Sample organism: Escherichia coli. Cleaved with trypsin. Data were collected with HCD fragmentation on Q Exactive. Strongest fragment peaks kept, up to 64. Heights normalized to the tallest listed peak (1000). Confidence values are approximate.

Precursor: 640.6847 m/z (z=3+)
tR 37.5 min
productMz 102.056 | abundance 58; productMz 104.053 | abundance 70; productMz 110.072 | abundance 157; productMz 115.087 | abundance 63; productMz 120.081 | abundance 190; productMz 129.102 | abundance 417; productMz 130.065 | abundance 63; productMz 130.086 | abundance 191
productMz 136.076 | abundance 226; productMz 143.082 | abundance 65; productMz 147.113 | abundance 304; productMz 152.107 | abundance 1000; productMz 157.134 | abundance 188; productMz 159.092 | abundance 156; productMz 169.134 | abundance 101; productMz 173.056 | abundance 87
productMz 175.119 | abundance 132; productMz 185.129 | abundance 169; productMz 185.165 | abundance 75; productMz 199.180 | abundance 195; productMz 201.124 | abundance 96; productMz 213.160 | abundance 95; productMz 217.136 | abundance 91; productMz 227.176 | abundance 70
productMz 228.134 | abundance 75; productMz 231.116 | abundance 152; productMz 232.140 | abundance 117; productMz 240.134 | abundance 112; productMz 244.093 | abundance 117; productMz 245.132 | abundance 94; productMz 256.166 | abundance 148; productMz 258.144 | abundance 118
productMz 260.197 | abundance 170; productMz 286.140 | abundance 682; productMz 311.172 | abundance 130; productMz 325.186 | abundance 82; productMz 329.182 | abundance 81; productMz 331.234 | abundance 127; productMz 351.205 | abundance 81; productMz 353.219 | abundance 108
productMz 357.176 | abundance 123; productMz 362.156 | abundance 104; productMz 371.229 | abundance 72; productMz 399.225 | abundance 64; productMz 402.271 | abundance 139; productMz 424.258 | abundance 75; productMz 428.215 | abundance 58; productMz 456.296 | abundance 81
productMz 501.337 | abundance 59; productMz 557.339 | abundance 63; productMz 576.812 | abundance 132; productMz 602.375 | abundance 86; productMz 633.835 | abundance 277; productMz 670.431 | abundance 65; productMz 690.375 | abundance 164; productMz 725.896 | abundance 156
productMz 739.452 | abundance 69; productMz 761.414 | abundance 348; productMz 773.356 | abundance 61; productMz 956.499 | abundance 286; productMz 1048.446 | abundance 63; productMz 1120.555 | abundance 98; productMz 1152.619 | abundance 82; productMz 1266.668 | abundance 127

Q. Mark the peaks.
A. Imm-H = 110.072, y1-H2O = 129.102, y1-NH3 = 130.086, y1 = 147.113, b2 = 173.056, int. IAA = 256.166, a3 = 258.144, y2 = 260.197, b3 = 286.140, y3 = 331.234, a4 = 371.229, b4 = 399.225, y4 = 402.271, int. INK(+68.03) = 424.258, y5 = 501.337, y10(2+) = 576.812, y11(2+) = 633.835, y12(2+) = 690.375, y13(2+) = 725.896, y7 = 739.452, y14(2+) = 761.414, y9 = 956.499, y10 = 1152.619, y11 = 1266.668

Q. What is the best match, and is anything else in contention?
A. GDLIAAINK(+68.03)GC(+57.02)HTVAALK
Match confidence: very high, 99%

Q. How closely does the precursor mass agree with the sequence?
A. Theoretical m/z 640.6839; mass error +1.3 ppm.

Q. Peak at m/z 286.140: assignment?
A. The ion at m/z 286.140 is b3, corresponding to the first 3 residues (GDL), charge 1+.

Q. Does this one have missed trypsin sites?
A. Count: 0.

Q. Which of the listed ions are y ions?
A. y1, y2, y3, y4, y5, y7, y9, y10, y11, y12, y13 and y14.